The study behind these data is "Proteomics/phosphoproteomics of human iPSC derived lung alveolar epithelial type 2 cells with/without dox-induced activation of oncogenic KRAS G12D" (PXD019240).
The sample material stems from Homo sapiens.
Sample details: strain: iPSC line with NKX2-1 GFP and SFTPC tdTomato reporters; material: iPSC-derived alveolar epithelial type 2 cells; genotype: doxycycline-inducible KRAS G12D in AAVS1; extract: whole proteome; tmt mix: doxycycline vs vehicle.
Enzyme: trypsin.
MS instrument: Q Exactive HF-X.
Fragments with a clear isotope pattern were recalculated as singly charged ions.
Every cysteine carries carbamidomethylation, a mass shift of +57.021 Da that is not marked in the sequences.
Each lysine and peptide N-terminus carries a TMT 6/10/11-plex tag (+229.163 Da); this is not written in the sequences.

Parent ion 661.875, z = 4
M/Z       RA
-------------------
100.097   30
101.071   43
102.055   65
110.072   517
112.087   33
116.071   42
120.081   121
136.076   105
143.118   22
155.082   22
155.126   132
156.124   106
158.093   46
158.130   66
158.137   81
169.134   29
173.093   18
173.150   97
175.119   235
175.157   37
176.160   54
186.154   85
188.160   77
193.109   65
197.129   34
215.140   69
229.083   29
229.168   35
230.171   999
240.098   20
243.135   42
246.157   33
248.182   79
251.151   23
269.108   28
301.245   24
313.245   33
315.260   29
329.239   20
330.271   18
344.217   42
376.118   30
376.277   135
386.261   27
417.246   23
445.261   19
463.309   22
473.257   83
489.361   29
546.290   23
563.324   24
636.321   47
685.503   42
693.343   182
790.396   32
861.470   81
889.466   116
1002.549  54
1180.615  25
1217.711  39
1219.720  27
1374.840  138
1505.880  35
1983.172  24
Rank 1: NEYGPVLHMPTSKENLK
Reliability: 99%
Modifications: only the fixed ones
Monoisotopic mass: 2643.4663 Da
Intensity explained: 54%
Organism: Homo sapiens
Order taken from the database: P10-N15
Annotated peaks:
Imm-E: 102.055
Imm-H: 110.072
Imm-Y: 136.076
intact tag: 230.171
b1: 344.217
y1: 376.277
a2: 445.261
b2: 473.257
y2: 489.361
b3: 636.321
b4: 693.343
b5: 790.396
a6: 861.470
b6: 889.466
b7: 1002.549
y8: 1374.840
y9: 1505.880